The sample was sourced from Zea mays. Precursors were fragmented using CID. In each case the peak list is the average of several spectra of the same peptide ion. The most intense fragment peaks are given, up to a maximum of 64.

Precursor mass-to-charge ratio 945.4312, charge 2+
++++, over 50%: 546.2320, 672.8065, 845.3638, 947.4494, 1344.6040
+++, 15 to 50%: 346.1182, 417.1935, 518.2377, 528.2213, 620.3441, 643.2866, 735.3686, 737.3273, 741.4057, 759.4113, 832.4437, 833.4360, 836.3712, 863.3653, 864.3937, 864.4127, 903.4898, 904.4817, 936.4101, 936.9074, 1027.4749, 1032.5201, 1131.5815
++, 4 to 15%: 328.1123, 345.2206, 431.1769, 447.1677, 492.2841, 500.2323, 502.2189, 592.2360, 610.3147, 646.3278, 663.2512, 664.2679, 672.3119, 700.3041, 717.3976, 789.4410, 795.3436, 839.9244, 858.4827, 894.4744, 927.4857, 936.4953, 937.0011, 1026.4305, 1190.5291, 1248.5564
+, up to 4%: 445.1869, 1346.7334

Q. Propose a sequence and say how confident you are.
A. TVTDEPGYYEDGAFGIR
Confidence: very high
Also possible: nothing close

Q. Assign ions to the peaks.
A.
mz,ion
328.11,internal TDE-18
345.22,y3
346.12,internal TDE
417.19,b4
445.19,internal VTDE
492.28,y4
518.24,a5
528.22,b5-18
546.23,b5
620.34,y6
643.29,b6
672.31,a7
672.81,y12(2+)
700.30,b7
735.37,y7
737.33,y13(2+)
845.36,y15(2+)
863.37,b8
864.41,y8
936.41,precursor-18(2+)
936.91,precursor-17(2+)
1026.43,b9
1027.47,y9
1190.53,y10
1344.60,y12

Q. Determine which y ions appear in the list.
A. y3, y4, y6, y7, y8, y9, y10, y12, y13 and y15.

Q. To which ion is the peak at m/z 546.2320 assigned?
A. It is b5 at m/z 546.2320: the first 5 residues (TVTDE), charge 1+.

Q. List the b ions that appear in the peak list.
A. b4, b5, b6, b7, b8 and b9.